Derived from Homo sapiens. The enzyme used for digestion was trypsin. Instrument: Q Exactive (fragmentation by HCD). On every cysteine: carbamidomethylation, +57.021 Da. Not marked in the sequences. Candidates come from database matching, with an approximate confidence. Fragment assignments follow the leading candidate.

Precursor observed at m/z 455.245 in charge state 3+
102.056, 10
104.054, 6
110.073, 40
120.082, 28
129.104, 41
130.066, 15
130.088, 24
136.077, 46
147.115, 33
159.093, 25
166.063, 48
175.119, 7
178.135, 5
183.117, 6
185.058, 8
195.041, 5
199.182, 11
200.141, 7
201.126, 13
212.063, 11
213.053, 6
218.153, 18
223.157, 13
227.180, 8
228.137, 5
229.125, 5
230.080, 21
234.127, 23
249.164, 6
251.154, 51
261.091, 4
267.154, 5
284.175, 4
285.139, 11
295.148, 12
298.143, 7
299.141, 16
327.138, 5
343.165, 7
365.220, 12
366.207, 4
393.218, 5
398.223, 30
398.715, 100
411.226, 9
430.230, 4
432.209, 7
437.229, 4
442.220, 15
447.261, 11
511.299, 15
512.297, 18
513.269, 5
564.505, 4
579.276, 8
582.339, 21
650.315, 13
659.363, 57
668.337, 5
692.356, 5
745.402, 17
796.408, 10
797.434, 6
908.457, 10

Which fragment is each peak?
ion	m/z
y1 +K	147.115
y2 +H	284.175
y4 +GG	398.223
y5 +L	511.299
y6 +A	582.339
y7 +Y	745.402
y8 +Y	908.457
b2 +DN	230.080
b3 +L	343.165
y1-H2O	129.104
y1-NH3	130.088
b2-H2O	212.063
b2-NH3	213.053
LGG internal	228.137
imm. H	110.073
imm. Y	136.077

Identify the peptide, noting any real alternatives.
  DNLIYYALGGHK (99%)

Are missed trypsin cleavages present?
It has none.

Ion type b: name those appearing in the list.
b2 and b3.

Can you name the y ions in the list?
y1, y2, y4, y5, y6, y7 and y8.